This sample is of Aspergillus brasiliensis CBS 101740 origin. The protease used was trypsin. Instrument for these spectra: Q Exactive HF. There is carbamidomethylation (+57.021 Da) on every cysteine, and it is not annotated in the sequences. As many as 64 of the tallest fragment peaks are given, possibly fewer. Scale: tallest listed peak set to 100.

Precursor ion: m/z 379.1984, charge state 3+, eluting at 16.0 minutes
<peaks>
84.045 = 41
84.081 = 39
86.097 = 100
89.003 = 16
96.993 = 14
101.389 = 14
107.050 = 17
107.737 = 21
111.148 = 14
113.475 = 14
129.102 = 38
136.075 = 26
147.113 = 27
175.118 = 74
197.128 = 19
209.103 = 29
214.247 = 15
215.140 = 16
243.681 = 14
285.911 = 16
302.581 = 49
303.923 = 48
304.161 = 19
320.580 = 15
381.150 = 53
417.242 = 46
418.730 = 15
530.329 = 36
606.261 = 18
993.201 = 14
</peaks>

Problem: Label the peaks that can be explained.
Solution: 175.118 is y1 +R, 304.161 is y2 +E, 417.242 is y3 +L, 530.329 is y4 +L, 209.103 is b2 +AH, 381.150 is b4 +GD, 606.261 is b6 +PQ, 84.045 is imm(E-H2O), 86.097 is imm(L/I)

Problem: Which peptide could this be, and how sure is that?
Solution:
- AHGDPQLLER (0.99)